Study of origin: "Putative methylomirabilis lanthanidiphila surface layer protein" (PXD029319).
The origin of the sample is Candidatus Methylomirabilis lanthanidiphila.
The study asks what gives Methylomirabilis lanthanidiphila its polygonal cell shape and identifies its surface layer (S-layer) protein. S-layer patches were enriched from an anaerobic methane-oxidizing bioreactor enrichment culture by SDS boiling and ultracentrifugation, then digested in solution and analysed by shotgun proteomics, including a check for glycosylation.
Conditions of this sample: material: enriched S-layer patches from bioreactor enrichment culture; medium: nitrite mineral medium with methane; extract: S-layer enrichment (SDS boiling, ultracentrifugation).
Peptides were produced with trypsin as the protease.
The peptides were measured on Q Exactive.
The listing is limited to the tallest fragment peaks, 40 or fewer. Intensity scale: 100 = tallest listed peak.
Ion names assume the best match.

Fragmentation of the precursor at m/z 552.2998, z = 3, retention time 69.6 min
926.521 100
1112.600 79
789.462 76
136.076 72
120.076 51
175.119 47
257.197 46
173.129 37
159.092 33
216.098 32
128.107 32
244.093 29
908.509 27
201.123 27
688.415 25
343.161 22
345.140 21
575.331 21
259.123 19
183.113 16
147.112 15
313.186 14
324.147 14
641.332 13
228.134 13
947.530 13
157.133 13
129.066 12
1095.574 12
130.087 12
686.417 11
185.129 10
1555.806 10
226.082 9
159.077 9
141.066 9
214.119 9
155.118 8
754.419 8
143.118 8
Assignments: 175.119 is y1, 575.331 is y4, 688.415 is y5, 789.462 is y6, 926.521 is y7, 1112.600 is y8, 1555.806 is y12, 201.123 is b2, 908.509 is y7-H2O, 1095.574 is y8-NH3, 183.113 is b2-H2O, 173.129 is a2, 216.098 is int. TN, 226.082 is int. NE-H2O, 244.093 is int. NE, 324.147 is int. WH, 343.161 is int. NEV, 345.140 is int. TNE, 159.092 is imm(W)
Candidate sequences:
- VTNEVWHTLTWLR, confident, 99%
Modified residues: none
Molecular formula: C77H115N21O20
Calculated monoisotopic mass: 1653.8627 Da
Intensity explained: 62%
Cleavages seen: 8 of 12
Source protein: Nitric-oxide reductase (MELA_02434, A0A564ZL33)
Protein positions: 742-754
Measured neutral mass: 1653.878 Da
Peptide ends: one end was not made by the enzyme
Residues whose order the peaks leave open: N3-V5, T10-L12